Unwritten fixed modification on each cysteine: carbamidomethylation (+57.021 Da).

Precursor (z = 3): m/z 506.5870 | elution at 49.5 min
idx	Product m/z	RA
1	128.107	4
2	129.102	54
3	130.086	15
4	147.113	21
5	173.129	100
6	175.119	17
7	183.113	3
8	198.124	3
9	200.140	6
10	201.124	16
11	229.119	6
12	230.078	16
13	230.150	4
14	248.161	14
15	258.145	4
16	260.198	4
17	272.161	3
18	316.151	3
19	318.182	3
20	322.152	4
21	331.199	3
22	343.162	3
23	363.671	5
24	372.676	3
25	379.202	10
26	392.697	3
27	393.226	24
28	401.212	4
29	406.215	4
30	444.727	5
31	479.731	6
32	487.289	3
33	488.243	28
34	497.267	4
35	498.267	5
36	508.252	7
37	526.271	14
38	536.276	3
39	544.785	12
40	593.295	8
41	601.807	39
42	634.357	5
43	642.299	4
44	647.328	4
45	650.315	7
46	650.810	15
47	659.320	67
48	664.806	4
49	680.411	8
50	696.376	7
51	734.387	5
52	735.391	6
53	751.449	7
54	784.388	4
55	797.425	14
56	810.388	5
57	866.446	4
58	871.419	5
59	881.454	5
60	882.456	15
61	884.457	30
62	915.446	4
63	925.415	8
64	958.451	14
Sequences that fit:
* SLDNISSHRDFAR | 0.99
PTMs: none
Chemical formula: C63H100N22O22
Precursor error: +0.6 ppm
Share of listed intensity explained: 57%
Bond coverage: 9 of 12
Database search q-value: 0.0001
Organism: Fusobacterium nucleatum
Measured neutral mass: 1516.739 Da
Ion assignments:
* 173.129 = a2
* 175.119 = y1
* 183.113 = b2-H2O
* 201.124 = b2
* 229.119 = internal LD
* 230.078 = internal DN
* 316.151 = b3
* 343.162 = internal LDN
* 392.697 = y6-NH3 2+
* 393.226 = y3
* 401.212 = y6 2+
* 444.727 = y7 2+
* 479.731 = y8-NH3 2+
* 488.243 = y8 2+
* 508.252 = y4
* 536.276 = y9-NH3 2+
* 544.785 = y9 2+
* 593.295 = y10-NH3 2+
* 601.807 = y10 2+
* 647.328 = y5-NH3
* 650.315 = y11-H2O 2+
* 650.810 = y11-NH3 2+
* 659.320 = y11 2+
* 784.388 = y6-NH3
* 871.419 = y7-NH3
* 958.451 = y8-NH3

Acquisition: Organism: Fusobacterium nucleatum subsp. nucleatum ATCC 23726. The digesting enzyme was trypsin. Instrument: Orbitrap Fusion (fragmentation by HCD).